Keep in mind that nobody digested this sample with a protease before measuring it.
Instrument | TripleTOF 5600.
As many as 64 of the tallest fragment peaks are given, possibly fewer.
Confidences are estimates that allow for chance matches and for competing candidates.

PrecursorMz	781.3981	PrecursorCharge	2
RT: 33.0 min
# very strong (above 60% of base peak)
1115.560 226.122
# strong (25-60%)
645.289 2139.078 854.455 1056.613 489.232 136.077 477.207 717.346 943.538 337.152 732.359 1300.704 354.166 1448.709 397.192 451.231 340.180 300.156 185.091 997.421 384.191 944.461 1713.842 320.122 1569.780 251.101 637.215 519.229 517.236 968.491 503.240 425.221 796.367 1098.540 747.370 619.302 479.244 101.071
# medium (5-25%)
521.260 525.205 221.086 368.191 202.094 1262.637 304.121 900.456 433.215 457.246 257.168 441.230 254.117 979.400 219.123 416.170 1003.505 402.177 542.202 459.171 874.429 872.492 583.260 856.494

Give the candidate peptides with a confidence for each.
IADFGLARVIEDNE [almost certain, 99%]

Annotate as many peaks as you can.
300.16 = b3, 521.26 = y9-NH3++, 874.43 = y7, 943.54 = b9, 1056.61 = b10, 1098.54 = y10-NH3, 1115.56 = y10, 1262.64 = y11, 1300.70 = b12, 1448.71 = y13